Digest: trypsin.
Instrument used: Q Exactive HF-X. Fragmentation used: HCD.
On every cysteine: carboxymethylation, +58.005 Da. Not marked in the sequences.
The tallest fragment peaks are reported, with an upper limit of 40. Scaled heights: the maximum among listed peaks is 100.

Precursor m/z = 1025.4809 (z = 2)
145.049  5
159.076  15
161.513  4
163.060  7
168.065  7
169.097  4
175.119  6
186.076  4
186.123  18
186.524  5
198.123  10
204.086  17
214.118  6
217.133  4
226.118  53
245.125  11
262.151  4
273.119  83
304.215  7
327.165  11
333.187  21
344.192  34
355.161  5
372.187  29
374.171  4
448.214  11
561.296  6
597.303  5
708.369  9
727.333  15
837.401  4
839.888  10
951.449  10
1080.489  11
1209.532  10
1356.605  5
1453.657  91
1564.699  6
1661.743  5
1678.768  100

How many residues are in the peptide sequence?
Residue count: 18.

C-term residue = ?
That is arginine (R).

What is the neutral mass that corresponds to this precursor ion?
That works out to 2048.947 Da: (m/z − 1.00728) × 2.

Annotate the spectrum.
mz,ion
175.119,y1
262.151,y2
333.187,y3
448.214,y4
561.296,y5
708.369,y6
837.401,y7
951.449,y8
1080.489,y9
1209.532,y10
1356.605,y11
1453.657,y12
727.333,y12++
1678.768,y14
839.888,y14++
159.076,b2
273.119,b3
372.187,b4
597.303,b6
1564.699,y13-NH3
1661.743,y14-NH3
355.161,b4-NH3
245.125,a3
344.192,a4
186.123,int NV-CO
198.123,int PQ-CO
214.118,int NV
226.118,int PQ
374.171,int PFE

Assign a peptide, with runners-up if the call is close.
SANVPQPFEENEFIDASR (99%)

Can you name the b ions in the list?
b2, b3, b4 and b6.

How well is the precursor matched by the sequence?
With a calculated m/z of 1025.4793, the error comes to +1.6 ppm.

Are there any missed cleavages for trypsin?
No site was missed.